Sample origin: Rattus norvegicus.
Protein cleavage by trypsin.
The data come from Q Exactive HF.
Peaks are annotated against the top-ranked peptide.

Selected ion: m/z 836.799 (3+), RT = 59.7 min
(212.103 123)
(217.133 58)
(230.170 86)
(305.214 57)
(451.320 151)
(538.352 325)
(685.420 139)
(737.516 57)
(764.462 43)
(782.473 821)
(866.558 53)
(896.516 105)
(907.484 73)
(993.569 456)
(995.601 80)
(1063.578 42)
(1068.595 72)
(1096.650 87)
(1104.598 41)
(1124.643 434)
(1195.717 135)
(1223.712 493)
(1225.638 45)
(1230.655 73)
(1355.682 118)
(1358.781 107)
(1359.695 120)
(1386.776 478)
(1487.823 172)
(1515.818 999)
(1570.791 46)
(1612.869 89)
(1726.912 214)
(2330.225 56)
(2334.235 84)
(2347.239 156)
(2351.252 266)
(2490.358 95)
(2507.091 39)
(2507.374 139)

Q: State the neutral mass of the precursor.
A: From (m/z − 1.00728) × 3 we get 2507.375 Da.

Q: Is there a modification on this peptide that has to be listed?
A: Yes. To report: a TMTpro tag on the N-terminus, a TMTpro tag on K1 and a TMTpro tag on K13.

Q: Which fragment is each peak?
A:
451.320  y1
538.352  y2
685.420  y3
782.473  y4
896.516  y5
993.569  y6
737.516  b1
866.558  b2
995.601  b3
1124.643  b4
1223.712  b5
1386.776  b6
1515.818  b7
1612.869  b8
1726.912  b9
764.462  y4-H2O
1104.598  y7-H2O
1096.650  a4
1195.717  a5
1358.781  a6
1487.823  a7
212.103  int. PN
305.214  tag ion

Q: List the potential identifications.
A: [TMTpro]-K[TMTpro]EEEVYEPNPFSK[TMTpro] - 99%

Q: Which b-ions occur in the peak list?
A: b1, b2, b3, b4, b5, b6, b7, b8 and b9.